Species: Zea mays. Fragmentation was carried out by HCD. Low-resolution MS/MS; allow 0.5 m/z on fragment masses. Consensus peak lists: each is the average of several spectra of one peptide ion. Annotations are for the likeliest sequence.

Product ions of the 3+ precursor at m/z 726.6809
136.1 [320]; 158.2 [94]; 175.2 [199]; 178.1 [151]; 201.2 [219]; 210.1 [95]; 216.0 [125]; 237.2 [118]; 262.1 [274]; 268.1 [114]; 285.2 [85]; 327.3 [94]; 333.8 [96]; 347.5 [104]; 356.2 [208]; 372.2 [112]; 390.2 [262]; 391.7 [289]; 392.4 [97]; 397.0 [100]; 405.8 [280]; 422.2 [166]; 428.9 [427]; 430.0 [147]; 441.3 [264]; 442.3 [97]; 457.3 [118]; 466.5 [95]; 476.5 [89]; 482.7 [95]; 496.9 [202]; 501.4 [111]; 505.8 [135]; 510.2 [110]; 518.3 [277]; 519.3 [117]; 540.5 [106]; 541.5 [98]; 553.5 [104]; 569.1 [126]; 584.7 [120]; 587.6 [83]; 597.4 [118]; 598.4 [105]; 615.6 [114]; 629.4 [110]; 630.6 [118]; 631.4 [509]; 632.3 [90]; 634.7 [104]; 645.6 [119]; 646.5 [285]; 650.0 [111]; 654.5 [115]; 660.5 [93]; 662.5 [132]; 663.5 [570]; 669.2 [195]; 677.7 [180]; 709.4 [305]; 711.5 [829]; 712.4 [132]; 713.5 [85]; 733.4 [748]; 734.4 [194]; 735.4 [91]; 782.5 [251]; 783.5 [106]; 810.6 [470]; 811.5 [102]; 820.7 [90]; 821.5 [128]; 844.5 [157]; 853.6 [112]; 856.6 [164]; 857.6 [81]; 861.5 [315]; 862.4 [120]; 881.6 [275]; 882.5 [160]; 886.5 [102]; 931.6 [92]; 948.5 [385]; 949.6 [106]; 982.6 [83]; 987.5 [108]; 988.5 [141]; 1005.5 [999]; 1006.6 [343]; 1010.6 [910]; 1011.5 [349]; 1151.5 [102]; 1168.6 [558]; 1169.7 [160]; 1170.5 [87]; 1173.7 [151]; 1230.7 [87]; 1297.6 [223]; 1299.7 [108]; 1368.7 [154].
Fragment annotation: {"y1 +R": 175.2, "y2 +S": 262.1, "y3 +Q": 390.2, "y4 +Q": 518.3, "y5 +Q": 646.5, "y6 +S": 733.4, "y7 +Q": 861.5, "y8 +S": 948.5, "y9 +G": 1005.5, "y10 +Y": 1168.6, "y11 +E": 1297.6, "y12 +A": 1368.7, "b2 +QR": 285.2, "b6": 597.4, "b8 +GG": 711.5, "b8^2": 356.2, "b9 +V": 810.6, "b9^2": 405.8, "b10 +A": 881.6, "b11 +E": 1010.6, "b11^2": 505.8, "b12 +Y": 1173.7, "b12^2": 587.6, "y1-NH3": 158.2, "y7-NH3": 844.5, "y9-H2O": 987.5, "y9-NH3": 988.5, "b14-H2O": 1299.7, "b3 or y3-H2O": 372.2, "b10^2 or a4": 441.3, "immonium Y": 136.1, "y4+i": 519.3, "b8+i": 712.4, "b9+i": 811.5, "y7+i": 862.4, "b10+i": 882.5, "y8+i": 949.6, "y9+i": 1006.6, "b11+i": 1011.5, "y10+i": 1169.7}
Ranked matches: {"QRSPAGGGVAEYGSQSQQQSR": "98%"}
Mods: none
Theoretical neutral mass: 2177.0210 Da
Bonds covered: 15 of 20